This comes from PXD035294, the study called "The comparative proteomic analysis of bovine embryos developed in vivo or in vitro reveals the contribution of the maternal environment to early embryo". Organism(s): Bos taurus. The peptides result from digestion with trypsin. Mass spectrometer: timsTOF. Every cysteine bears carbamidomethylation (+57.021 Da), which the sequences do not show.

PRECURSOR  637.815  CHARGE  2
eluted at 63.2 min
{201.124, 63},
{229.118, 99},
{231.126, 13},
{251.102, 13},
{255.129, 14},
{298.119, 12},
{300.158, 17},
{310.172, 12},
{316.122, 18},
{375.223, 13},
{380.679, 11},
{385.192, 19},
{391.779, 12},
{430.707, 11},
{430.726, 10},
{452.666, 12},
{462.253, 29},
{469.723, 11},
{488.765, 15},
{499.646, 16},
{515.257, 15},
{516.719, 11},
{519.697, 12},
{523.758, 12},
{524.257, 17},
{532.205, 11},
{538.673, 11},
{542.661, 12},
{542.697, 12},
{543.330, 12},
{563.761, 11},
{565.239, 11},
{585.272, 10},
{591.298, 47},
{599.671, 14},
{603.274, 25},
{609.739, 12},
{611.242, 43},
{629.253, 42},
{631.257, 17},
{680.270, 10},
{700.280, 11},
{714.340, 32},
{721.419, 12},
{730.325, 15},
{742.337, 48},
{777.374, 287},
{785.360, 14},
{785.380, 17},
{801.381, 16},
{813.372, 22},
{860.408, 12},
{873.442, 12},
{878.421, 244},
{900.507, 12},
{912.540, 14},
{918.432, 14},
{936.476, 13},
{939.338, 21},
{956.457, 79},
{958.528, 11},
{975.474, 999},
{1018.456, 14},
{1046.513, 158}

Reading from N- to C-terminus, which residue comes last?
K, lysine.

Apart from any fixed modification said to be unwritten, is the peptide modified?
None.

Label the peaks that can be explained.
- 462.25: y4
- 591.30: y5 +E
- 777.37: y6 +W
- 878.42: y7 +T
- 975.47: y8 +P
- 1046.51: y9 +A
- 523.76: y9++
- 229.12: b2 +DL
- 300.16: b3 +A
- 813.37: b7
- 380.68: y6-NH3++
- 860.41: y7-H2O
- 430.71: y7-H2O++
- 201.12: a2
- 785.38: a7
- 532.21: TWED internal
- 629.25: PTWED internal
- 742.34: PTWEDL internal

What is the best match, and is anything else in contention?
DLAPTWEDLSK
Probability: 0.99